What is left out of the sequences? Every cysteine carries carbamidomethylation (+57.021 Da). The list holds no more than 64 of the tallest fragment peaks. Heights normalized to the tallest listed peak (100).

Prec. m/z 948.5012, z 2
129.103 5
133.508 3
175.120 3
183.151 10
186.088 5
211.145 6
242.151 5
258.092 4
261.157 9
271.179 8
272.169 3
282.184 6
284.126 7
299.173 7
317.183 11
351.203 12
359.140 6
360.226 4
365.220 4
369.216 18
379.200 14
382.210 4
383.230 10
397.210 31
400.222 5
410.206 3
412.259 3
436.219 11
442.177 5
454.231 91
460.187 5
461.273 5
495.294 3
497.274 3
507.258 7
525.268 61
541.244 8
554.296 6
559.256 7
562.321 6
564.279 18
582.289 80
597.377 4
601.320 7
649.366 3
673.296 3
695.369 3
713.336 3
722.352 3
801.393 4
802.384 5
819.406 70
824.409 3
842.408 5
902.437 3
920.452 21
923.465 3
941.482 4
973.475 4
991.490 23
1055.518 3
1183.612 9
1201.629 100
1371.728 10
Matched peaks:
y1-H2O 129.103
internal-LP-CO 183.151
internal-GAG 186.088
internal-LP 211.145
internal-LGA 242.151
internal-PC 258.092
y2 261.157
internal-PIA 282.184
b3 284.126
internal-LGAG 299.173
internal-TPC 359.140
y3 360.226
a4 369.216
b4-H2O 379.200
internal-PIAT 383.230
b4 397.210
b5-H2O 436.219
b5 454.231
internal-TPCT 460.187
y4 461.273
a6 497.274
b6-H2O 507.258
b6 525.268
a7 554.296
internal-PCTTV 559.256
y5 562.321
b7-H2O 564.279
b7 582.289
y11^2 601.320
internal-PCTTVN 673.296
b8 695.369
y6 722.352
y7-H2O 801.393
y7-NH3 802.384
y7 819.406
y8-H2O 902.437
y8 920.452
y9-H2O 973.475
y9 991.490
y11-H2O 1183.612
y11 1201.629
y13 1371.728
Candidate: [Gln->pyro-Glu]-QATLGAGLPIATPCTTVNK 99%
Molecular formula: C82H138N22O27S | Calculated monoisotopic mass: 1894.9822 Da | Intensity explained: 87% | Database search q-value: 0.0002 | Protein: Acetyl-CoA acetyltransferase, mitochondrial (Acat1, P17764) | Organism: Rattus norvegicus | Precursor neutral mass: 1894.988 Da | Order not fixed by the main ion series: Q1-T3, P9-I10, N18-K19

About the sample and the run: Species in the dataset: Mus musculus and Rattus norvegicus. The digest was prepared with trypsin. The experiment used HCD for fragmentation.